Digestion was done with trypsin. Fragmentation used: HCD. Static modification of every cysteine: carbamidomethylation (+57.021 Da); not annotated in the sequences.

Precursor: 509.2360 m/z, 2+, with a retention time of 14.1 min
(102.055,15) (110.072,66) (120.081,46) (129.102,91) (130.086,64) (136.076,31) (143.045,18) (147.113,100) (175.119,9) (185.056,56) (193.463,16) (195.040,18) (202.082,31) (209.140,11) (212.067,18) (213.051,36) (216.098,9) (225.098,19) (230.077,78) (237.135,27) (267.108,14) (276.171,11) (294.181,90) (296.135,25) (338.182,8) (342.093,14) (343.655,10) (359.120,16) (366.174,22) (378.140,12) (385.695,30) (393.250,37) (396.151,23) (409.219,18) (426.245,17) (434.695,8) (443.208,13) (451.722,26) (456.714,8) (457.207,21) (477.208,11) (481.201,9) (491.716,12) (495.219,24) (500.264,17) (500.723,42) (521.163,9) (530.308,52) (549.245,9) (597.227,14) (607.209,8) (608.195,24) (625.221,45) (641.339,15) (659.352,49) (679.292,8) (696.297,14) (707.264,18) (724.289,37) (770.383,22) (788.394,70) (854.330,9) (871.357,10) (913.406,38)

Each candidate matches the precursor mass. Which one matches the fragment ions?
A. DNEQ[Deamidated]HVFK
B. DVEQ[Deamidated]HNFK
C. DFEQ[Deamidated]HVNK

Result: A, DNEQ[Deamidated]HVFK.

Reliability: near certain
Labelled peaks: imm E = 102.055, imm H = 110.072, imm F = 120.081, y1-18 = 129.102, y1-17 = 130.086, y1 = 147.113, a2 = 202.082, int HV-28 = 209.140, b2-18 = 212.067, b2-17 = 213.051, b2 = 230.077, int HV = 237.135, int Q[Deamidated]H = 267.108, y2-18 = 276.171, y2 = 294.181, b3-17 = 342.093, b3 = 359.120, int Q[Deamidated]HV = 366.174, int EQ[Deamidated]H-18 = 378.140, y6-18(2+) = 385.695, y3 = 393.250, int EQ[Deamidated]H = 396.151, y7-17(2+) = 443.208, y7(2+) = 451.722, int EQ[Deamidated]HV = 495.219, precursor-17(2+) = 500.723, y4 = 530.308, a5 = 597.227, b5-18 = 607.209, b5-17 = 608.195, b5 = 625.221, y5 = 659.352, a6 = 696.297, b6-17 = 707.264, b6 = 724.289, y6-18 = 770.383, y6 = 788.394, b7-17 = 854.330, b7 = 871.357